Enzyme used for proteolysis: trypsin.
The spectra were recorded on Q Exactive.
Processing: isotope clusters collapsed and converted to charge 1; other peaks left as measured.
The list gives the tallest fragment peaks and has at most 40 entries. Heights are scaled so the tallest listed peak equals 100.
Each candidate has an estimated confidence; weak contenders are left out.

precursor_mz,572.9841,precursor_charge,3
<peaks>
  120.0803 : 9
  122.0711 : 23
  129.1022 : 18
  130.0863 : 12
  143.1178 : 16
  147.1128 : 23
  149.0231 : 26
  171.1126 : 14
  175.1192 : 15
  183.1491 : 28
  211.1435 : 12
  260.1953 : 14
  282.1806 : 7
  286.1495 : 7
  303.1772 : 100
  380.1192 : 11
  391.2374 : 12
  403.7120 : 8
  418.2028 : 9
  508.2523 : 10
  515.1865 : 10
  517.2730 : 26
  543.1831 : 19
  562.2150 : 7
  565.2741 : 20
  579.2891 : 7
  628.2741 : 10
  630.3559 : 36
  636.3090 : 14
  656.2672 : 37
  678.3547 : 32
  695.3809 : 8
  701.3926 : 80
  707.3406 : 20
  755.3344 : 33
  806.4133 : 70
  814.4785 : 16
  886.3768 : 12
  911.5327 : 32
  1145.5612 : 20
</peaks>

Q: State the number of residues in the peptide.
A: The peptide is 16 residues long.

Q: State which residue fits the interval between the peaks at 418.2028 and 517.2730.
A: A residue mass of 99.0684, that of valine (V), matches the observed gap of 99.0702.

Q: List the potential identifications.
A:
1) VAAGHELQPLAIVDQR (firm, 99%)

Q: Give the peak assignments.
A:
ion	m/z
a2	143.1178
b2	171.1126
y1	175.1192
int PL-CO	183.1491
int PL	211.1435
int PLA	282.1806
y2-NH3	286.1495
y2	303.1772
b8++	403.7120
y3	418.2028
int HELQ	508.2523
y4	517.2730
b6	565.2741
y5	630.3559
b7	678.3547
y6	701.3926
b8	806.4133
y7	814.4785
y8	911.5327